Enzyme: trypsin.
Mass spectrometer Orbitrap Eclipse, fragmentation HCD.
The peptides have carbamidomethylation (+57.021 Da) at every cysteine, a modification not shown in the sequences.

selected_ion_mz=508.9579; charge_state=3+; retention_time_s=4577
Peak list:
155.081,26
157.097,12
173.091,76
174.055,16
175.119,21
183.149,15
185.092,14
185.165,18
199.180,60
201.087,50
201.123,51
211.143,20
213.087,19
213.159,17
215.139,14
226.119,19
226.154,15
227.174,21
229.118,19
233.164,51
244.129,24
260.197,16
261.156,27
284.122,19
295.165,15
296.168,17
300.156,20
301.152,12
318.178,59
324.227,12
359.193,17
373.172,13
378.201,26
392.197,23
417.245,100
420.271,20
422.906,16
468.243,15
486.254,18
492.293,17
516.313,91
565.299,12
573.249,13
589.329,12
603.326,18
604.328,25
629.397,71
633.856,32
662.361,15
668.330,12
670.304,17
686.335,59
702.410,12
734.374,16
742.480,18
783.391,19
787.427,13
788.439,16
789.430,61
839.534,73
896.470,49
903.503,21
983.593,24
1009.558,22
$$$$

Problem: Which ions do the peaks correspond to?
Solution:
157.097,VG internal
173.091,a2
183.149,IP-CO internal
185.165,LV-CO internal
199.180,LL-CO internal
201.087,b2
211.143,IP internal
213.159,LV internal
227.174,LL internal
244.129,y2-NH3
261.156,y2
301.152,y3-NH3
318.178,y3
324.227,IPL internal
373.172,EDK internal
392.197,b7++
417.245,y4
420.271,y8++
486.254,EDKI internal
516.313,y5
573.249,b5
629.397,y6
668.330,b6-H2O
686.335,b6
742.480,y7
783.391,b7
839.534,y8
896.470,b8
1009.558,b9

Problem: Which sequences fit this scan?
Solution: AEEDKIPLLVVGNK [0.99]

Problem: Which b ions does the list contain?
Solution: b2, b5, b6, b7, b8 and b9.

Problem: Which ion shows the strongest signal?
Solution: m/z 417.245 is labelled y4, which refers to the last 4 residues (VGNK), charge 1+.

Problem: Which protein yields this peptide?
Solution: small monomeric GTPase (I79_005532, G3H5E5), residues 137 to 150; number of other genes with the same peptide: 1.